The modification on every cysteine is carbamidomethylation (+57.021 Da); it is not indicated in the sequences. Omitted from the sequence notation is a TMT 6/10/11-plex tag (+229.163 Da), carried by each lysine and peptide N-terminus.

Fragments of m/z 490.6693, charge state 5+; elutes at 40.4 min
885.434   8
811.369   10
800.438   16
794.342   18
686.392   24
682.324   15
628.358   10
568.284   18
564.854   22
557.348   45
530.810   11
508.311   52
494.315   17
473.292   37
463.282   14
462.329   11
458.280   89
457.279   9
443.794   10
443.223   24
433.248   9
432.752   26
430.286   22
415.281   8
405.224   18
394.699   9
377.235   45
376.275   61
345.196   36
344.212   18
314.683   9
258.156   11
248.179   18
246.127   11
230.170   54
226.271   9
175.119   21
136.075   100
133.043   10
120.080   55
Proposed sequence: ELKGELYCLPCHDK, almost certain
Mods: only the fixed ones
Chemical formula: C100[13C]12H180N23[15N]3O30S2
Error: -0.5 ppm
Intensity explained: 41%
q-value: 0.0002
Measured neutral mass: 2448.310 Da
Residues the ladder does not order: E1-K3, Y7-L9, H12-D13
Assignments: 376.275 -> y1; 628.358 -> y3; 314.683 -> y3(2+); 394.699 -> y4(2+); 885.434 -> y5; 443.223 -> y5(2+); 415.281 -> b3(2+); 443.794 -> b4(2+); 508.311 -> b5(2+); 564.854 -> b6(2+); 473.292 -> y2-18; 133.043 -> imm C(cam); 136.075 -> imm Y; 230.170 -> tag ion

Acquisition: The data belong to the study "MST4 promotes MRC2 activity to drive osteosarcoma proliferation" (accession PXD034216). Biological source: Homo sapiens. Sample details: strain: SaOS-2; material: osteosarcoma cells; tmt mix: MST4 overexpression and empty vector control, three replicates each. enzyme=trypsin. Fragmentation: HCD; instrument: Orbitrap Fusion.